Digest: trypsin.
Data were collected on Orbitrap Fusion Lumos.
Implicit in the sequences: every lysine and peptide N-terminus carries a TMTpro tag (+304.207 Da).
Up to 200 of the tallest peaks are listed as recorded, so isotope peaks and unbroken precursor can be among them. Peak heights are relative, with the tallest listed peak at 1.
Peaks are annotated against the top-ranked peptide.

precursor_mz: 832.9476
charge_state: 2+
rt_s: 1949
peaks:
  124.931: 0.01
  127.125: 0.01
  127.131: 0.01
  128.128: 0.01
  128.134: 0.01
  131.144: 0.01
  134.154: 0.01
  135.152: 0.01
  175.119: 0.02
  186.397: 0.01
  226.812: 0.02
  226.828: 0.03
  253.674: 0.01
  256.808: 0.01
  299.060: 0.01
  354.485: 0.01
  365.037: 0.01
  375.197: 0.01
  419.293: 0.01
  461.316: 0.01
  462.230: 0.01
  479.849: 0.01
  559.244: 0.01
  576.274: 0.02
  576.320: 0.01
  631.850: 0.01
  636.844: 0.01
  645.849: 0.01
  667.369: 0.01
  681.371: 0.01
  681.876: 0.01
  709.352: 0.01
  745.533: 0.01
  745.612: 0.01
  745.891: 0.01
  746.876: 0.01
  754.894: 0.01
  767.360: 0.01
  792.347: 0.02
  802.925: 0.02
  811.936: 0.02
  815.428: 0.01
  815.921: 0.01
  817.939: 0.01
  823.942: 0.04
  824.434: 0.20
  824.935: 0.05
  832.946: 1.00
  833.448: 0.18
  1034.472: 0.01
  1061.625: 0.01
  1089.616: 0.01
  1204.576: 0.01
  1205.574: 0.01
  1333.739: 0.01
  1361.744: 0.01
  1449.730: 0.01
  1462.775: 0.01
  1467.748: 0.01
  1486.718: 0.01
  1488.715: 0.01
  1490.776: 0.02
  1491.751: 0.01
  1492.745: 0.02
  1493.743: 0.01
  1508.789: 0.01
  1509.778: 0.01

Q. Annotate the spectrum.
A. 175.119 is y1+ +R, 375.197 is y3+ +AE, 462.230 is y4+ +S, 576.274 is y5+ +N, 792.347 is y7+ +SE, 1034.472 is y9+ +IE, 1204.576 is y11+ +AV, 461.316 is b1+ +R, 1089.616 is b7+, 645.849 is b9++ +NS, 1361.744 is b10+ +A, 681.371 is b10++, 1490.776 is b11+ +E, 745.891 is b11++, 559.244 is y5-NH3+, 636.844 is b9-H2O++, 1061.625 is a7+, 1333.739 is a10+, 1462.775 is a11+, 823.942 is precursor-H2O++, 824.434 is precursor-NH3++, 832.946 is precursor++, 127.125 is tag reporter, 127.131 is tag reporter, 128.128 is tag reporter, 128.134 is tag reporter, 131.144 is tag reporter, 134.154 is tag reporter, 135.152 is tag reporter, 681.876 is b10++ M+1, 824.935 is precursor-NH3++ M+1, 833.448 is precursor++ M+1, 1205.574 is y11+ M+1

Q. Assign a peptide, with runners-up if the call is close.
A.
1. RAVIESENSAER: 0.99